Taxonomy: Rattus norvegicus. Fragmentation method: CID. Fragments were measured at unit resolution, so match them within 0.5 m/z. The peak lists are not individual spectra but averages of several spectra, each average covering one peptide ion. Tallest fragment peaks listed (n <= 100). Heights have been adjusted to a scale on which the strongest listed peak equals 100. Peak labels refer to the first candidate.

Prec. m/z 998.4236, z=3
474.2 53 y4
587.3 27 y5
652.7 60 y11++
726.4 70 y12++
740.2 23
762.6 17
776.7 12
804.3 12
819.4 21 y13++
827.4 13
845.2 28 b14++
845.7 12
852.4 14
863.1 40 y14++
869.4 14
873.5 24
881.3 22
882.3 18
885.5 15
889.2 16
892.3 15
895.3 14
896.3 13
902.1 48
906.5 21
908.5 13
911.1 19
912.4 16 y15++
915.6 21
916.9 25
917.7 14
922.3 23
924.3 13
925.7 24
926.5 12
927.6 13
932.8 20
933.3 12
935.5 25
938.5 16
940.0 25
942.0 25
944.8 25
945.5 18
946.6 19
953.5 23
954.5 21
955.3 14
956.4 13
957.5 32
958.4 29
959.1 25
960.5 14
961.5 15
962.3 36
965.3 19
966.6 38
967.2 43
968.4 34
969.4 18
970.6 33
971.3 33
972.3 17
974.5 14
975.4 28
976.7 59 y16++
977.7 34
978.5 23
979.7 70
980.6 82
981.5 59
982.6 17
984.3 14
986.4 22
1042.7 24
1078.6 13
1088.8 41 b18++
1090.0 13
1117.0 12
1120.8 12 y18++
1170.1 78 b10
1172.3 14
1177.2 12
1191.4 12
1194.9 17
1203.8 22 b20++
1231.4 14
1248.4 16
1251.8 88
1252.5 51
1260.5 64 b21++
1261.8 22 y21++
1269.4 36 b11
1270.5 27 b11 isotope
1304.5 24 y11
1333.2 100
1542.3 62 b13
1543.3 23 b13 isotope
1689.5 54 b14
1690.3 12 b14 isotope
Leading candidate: DEPEPNAC(cam)EQVSWFPEC(cam)TTEIPDSR, probability 90%
Modifications: carbamidomethylation on C8 and carbamidomethylation on C17 | Chemical formula: C126H185N33O48S2 | Calculated monoisotopic mass: 2992.2491 Da | Explained intensity: 31% | Bond coverage: 11 of 24 | Protein's organism: Rattus norvegicus